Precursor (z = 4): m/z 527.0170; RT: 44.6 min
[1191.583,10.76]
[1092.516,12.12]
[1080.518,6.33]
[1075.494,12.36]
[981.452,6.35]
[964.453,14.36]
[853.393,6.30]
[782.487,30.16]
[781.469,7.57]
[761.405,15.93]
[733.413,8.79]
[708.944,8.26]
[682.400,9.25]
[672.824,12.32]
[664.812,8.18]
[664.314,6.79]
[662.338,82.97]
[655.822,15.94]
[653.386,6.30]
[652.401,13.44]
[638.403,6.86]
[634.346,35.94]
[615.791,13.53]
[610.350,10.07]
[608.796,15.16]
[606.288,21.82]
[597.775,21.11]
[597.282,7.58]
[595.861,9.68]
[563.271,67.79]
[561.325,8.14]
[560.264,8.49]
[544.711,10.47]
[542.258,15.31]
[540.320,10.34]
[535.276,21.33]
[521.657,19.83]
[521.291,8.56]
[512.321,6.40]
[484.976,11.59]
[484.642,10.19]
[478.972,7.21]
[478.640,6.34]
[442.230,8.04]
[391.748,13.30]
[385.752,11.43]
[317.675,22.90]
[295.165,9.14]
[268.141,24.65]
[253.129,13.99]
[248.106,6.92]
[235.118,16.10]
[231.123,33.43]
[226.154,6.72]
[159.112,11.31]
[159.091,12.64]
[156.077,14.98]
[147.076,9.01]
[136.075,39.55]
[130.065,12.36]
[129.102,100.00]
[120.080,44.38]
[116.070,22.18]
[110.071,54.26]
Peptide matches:
  GRWYVVQTNYDRWKHP	0.90
Elemental formula: C98H137N29O24
Monoisotopic mass: 2104.0391 Da
Precursor mass error: -0.1 ppm
Protein: Acid ceramidase (ASAH1, Q13510)
Assigned peaks: 662.338 (b5) | 563.271 (b4) | 110.071 (imm(H)) | 136.075 (imm(Y)) | 634.346 (a5) | 116.070 (y1) | 535.276 (a4) | 235.118 (y2-H2O) | 761.405 (b6) | 608.796 (y9++) | 253.129 (y2) | 159.091 (imm(W)) | 672.824 (y10++) | 733.413 (a6) | 664.812 (y10-NH3++ isotope) | 664.314 (y10-NH3++)

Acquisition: Sample source (organism): Homo sapiens. Sample conditions: material: tumor tissue; clinical group: clear cell renal cell carcinoma; extract: HLA class II peptides (Tü39 and L243 immunoprecipitation). Prep note: protease digestion skipped. Fragmentation: HCD; instrument: LTQ Orbitrap.